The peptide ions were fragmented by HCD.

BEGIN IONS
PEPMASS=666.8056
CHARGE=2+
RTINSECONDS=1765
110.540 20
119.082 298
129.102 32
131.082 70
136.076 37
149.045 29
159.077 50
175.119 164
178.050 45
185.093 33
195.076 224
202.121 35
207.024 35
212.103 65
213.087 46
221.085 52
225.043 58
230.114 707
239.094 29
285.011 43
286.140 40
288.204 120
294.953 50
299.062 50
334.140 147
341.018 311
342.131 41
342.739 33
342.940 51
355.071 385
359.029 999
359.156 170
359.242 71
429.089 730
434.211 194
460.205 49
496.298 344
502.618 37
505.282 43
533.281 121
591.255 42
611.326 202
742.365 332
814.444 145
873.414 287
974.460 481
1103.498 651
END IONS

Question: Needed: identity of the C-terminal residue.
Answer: Arginine, written R.

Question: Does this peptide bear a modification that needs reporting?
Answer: Nope.

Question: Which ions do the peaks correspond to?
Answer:
b2 230.114
y9 1103.498
y8 974.460
y4 496.298
y6 742.365
y7 873.414
y5 611.326
b3 359.156
y1 175.119
y2 288.204
y3 359.242
b2-H2O 212.103
b4 460.205
b2-NH3 213.087
b3-NH3 342.131
a2 202.121

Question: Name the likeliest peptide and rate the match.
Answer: TQETMMDHALR
Confidence in the match: 0.99

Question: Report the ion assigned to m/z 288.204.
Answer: The ion observed at m/z 288.204 is y2. It represents the last 2 residues (LR), charge 1+.

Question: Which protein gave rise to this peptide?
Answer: Amyloid-beta A4 precursor protein-binding family A member 2 (APBA2, Q99767), residues 445 to 455.

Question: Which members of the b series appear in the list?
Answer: b2, b3 and b4.